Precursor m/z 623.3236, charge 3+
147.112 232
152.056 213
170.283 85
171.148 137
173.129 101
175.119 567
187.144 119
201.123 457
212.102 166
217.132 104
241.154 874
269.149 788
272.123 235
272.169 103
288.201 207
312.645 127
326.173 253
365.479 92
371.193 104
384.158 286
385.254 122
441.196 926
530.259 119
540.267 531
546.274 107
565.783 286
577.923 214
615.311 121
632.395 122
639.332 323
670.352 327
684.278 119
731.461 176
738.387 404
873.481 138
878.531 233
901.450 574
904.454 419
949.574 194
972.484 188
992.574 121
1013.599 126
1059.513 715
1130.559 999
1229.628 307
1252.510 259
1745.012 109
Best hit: (+26)-IEGDVVVASAYSHELPR
Match confidence: strong
PTMs: an acetaldehyde adduct on the N-terminus; Calculated mass: 1866.9476 Da; Intensity explained: 63%; Protein match: Large ribosomal subunit protein uL18 (rpl-5, P49405); Residues: 69-85; Measured neutral mass: 1866.949 Da; Order not shown by the fragments: I1-E2, S12-E14
Annotated peaks: 1130.559 (b11), 441.196 (b4), 241.154 (a2), 269.149 (b2), 1059.513 (y9), 901.450 (y7), 175.119 (y1), 540.267 (b5), 738.387 (y6), 639.332 (b6), 1229.628 (y11), 565.783 (y10²⁺), 326.173 (b3), 272.123 (int GDV), 972.484 (y8), 385.254 (y3), 615.311 (y11²⁺), 530.259 (y9²⁺), 371.193 (int GDVV), 272.169 (y2)

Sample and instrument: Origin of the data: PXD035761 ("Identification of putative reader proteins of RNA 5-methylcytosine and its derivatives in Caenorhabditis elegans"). Material from Caenorhabditis elegans was analysed. Sample conditions: material: whole worm lysate, RNA bait pulldown; time: gravid adult; medium: NGM plates with E. coli HB101. The proteins were cleaved with trypsin. Run on Q Exactive. Charge deconvolution was applied to those fragments whose charge was readable.